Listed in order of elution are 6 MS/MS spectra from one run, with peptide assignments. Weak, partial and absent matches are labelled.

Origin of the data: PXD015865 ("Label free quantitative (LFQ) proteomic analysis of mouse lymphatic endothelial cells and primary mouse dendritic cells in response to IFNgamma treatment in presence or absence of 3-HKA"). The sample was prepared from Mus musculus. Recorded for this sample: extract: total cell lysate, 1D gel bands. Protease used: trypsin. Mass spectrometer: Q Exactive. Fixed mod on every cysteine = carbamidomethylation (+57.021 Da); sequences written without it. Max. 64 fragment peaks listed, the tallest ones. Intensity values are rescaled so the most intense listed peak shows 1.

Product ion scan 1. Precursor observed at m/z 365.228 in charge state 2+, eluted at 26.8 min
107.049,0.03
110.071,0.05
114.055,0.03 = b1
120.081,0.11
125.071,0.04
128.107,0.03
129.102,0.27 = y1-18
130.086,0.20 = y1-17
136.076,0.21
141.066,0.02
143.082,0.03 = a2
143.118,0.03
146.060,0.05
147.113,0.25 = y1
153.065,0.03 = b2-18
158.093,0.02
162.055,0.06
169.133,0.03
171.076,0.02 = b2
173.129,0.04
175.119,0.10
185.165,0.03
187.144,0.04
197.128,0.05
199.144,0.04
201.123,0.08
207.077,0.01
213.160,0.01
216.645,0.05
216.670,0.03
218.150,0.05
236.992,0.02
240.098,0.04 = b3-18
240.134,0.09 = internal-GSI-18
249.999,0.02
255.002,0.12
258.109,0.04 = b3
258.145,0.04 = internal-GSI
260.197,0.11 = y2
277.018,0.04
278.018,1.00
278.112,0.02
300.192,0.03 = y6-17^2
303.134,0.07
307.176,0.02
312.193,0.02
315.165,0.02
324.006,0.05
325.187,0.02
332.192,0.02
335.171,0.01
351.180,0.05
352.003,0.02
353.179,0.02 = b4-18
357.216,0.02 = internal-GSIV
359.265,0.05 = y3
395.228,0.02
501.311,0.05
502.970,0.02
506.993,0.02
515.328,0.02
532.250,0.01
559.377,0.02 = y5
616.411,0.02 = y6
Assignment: (ac)-AGSIVLK, 85%
Monoisotopic mass: 728.4432 Da
Protein's organism: Mus musculus
Neutral mass: 728.441 Da

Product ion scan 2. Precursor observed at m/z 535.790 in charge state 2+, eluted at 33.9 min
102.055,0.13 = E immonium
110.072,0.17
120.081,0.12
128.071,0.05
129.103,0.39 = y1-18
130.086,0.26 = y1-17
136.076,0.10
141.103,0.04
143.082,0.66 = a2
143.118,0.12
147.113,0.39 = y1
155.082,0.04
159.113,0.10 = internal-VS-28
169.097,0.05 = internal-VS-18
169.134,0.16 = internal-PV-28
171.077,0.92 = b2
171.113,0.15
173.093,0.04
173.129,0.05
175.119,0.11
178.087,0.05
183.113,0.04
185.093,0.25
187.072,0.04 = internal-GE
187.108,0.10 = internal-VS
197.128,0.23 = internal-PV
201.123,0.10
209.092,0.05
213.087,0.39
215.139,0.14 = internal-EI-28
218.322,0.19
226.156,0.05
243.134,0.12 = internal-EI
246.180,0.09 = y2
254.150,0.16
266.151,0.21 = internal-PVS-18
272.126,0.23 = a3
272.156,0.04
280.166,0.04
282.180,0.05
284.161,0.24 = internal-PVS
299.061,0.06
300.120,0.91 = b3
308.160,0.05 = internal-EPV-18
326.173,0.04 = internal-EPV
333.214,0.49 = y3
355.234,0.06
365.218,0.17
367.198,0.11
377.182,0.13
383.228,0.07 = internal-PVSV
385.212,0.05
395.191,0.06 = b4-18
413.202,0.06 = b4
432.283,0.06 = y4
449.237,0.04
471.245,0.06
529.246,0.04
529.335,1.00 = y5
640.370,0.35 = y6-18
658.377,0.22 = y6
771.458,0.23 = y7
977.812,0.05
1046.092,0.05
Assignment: (+26)-SGEIEPVSVK, 85%
Monoisotopic mass: 1069.5655 Da
Neutral mass: 1069.565 Da

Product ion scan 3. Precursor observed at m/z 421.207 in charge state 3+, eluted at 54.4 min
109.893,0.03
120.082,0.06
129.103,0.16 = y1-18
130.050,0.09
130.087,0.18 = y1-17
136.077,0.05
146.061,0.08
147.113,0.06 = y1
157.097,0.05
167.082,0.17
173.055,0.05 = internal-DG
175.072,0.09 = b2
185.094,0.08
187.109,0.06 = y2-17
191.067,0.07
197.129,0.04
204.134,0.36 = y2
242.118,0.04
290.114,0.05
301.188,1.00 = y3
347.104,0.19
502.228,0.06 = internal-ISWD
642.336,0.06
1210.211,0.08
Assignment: SSISWDGLDPGK, 85%
Monoisotopic mass: 1260.5986 Da
Protein's organism: Mus musculus
Neutral mass: 1260.599 Da

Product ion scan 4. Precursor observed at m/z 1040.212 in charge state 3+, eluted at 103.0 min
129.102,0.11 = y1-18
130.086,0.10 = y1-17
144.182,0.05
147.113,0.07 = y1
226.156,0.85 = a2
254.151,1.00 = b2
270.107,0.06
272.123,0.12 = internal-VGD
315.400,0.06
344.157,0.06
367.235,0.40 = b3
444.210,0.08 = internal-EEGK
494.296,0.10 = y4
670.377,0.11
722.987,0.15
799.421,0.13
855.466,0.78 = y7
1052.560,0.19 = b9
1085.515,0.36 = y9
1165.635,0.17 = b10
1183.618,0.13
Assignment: (+26)-NIILEEGKEILVGDVGQTVDDPYTTFVK, 40%
Neutral mass: 3117.614 Da

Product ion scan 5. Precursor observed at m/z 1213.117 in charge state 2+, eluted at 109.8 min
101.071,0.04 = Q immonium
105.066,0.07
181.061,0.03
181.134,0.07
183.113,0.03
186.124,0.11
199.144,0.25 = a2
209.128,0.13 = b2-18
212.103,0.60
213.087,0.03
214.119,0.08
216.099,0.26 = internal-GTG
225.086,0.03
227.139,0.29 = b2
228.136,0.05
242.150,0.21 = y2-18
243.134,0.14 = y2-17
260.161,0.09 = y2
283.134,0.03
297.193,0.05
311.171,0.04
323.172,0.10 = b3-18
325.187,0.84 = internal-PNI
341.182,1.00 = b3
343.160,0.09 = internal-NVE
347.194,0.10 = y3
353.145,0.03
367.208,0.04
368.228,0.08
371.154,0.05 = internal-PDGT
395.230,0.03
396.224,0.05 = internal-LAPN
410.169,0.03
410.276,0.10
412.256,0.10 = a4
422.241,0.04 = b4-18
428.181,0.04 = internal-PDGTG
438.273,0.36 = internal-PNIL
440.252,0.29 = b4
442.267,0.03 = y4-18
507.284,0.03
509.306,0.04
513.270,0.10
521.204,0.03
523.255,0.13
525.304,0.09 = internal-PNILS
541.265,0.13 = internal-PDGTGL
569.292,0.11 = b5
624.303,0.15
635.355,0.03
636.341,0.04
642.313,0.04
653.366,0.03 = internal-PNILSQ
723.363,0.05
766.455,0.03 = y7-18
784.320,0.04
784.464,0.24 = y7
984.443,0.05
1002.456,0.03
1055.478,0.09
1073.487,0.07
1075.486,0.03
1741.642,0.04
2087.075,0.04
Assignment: (ac)-ALNVEPDGTGLTCSLAPNILSQL, 40%
Neutral mass: 2424.219 Da

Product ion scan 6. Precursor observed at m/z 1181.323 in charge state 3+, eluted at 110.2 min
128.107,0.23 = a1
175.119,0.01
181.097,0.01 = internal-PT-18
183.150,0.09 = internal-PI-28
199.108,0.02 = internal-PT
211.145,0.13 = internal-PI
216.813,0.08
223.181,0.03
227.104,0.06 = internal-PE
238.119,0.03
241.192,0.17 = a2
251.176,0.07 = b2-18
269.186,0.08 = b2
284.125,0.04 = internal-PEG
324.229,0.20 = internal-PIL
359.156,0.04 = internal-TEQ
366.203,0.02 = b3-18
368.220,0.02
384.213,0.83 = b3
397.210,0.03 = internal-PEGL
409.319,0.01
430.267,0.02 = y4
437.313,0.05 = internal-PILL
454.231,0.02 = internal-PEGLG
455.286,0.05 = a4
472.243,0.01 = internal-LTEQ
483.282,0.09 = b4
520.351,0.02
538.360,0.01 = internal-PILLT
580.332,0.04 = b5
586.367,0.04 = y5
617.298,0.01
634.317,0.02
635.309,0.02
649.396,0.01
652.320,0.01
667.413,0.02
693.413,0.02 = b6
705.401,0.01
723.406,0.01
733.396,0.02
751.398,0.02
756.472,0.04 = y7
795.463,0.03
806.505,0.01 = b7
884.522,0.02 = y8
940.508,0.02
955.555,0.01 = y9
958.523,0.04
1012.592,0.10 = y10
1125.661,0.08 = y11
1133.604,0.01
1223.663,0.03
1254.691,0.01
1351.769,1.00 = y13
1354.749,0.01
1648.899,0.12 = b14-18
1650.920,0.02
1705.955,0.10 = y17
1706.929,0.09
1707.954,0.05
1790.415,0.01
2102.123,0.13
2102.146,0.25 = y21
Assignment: (ac)-LLDVPILLTEQYPEGLGPTVPELGAQGIRPVSK, 85%
Monoisotopic mass: 3540.9443 Da
Protein's organism: Mus musculus
Neutral mass: 3540.947 Da